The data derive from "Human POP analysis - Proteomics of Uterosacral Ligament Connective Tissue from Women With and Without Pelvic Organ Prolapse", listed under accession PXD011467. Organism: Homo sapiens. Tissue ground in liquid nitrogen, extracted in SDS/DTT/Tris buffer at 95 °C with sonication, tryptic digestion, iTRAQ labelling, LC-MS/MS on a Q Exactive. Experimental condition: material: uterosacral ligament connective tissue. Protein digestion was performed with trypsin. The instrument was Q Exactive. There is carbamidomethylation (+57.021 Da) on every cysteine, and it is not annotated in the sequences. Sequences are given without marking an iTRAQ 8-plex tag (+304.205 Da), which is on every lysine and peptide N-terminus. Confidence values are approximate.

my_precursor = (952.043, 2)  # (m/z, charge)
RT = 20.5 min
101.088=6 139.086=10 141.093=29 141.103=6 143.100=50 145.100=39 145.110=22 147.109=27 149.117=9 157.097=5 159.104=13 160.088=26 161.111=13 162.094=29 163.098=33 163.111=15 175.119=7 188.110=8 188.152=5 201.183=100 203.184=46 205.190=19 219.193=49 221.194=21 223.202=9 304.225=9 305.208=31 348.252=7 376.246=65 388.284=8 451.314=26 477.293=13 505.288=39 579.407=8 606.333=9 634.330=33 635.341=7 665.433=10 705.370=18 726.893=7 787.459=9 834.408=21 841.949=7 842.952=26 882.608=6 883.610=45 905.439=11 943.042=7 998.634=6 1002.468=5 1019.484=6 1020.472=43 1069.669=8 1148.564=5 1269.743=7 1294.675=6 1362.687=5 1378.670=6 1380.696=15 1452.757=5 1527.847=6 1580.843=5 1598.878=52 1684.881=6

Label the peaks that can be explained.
[(305.208, "intact tag"), (348.252, "a1"), (376.246, "b1"), (451.314, "y1"), (477.293, "a2"), (505.288, "b2"), (606.333, "a3"), (634.330, "b3"), (705.370, "b4"), (726.893, "b8^2"), (834.408, "b5"), (883.610, "y2"), (905.439, "b6"), (943.042, "precursor-H2O^2"), (998.634, "y3"), (1002.468, "b7-H2O"), (1020.472, "b7"), (1069.669, "y4"), (1269.743, "y6"), (1452.757, "b8"), (1527.847, "y8")]

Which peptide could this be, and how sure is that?
1. AEQ[Deamidated]AEADKK, confident

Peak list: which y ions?
y1, y2, y3, y4, y6 and y8.

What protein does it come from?
Tropomyosin beta chain (TPM2, P07951), residues 22 to 30; it is shared, with other genes numbering 2.